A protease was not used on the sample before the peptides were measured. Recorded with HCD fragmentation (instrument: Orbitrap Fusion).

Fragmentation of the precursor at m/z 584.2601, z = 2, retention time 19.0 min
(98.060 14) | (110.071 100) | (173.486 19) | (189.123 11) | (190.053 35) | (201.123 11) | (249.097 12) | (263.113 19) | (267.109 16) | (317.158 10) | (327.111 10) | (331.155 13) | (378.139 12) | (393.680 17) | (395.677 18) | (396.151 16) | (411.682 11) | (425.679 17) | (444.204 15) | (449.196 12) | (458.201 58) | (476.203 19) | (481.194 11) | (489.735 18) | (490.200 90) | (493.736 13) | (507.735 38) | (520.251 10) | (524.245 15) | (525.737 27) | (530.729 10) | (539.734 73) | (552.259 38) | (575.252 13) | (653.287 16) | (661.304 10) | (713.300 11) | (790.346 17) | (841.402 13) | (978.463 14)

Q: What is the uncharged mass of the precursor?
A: The expression (m/z − 1.00728) × 2 evaluates to 1166.506 Da.

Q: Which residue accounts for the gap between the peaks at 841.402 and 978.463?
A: Gap 137.061: histidine (H), residue mass 137.059.

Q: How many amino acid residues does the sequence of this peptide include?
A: Its length is 9 residues.

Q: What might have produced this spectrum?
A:
* [Acetyl]-M[Oxidation]HKEEHEVA (very strong, 99%)

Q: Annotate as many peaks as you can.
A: 110.071 Imm-H, 490.200 b7++, 539.734 b8++, 552.259 precursor-CH4SO++, 190.053 b1+, 263.113 b2-CH4SO+, 489.735 y8++, 425.679 b6++, 267.109 EH internal, 396.151 EEH internal, 524.245 HKEE internal, 978.463 y8+, 575.252 precursor-H2O++, 841.402 y7+, 249.097 EH-H2O internal, 378.139 EEH-H2O internal, 481.194 b7-H2O++, 189.123 y2+, 530.729 b8-H2O++, 520.251 b4-CH4SO+, 327.111 b2+

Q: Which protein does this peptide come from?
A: Interferon-induced transmembrane protein 1 (IFITM1, P13164), residues 1 to 9.

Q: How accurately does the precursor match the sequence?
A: Calculated m/z: 584.2586; error: +2.6 ppm.

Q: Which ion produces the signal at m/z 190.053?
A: The peak at m/z 190.053 belongs to b1+, i.e. the first residue (M), charge 1+.

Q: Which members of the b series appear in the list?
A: b1, b2, b6, b7 and b8.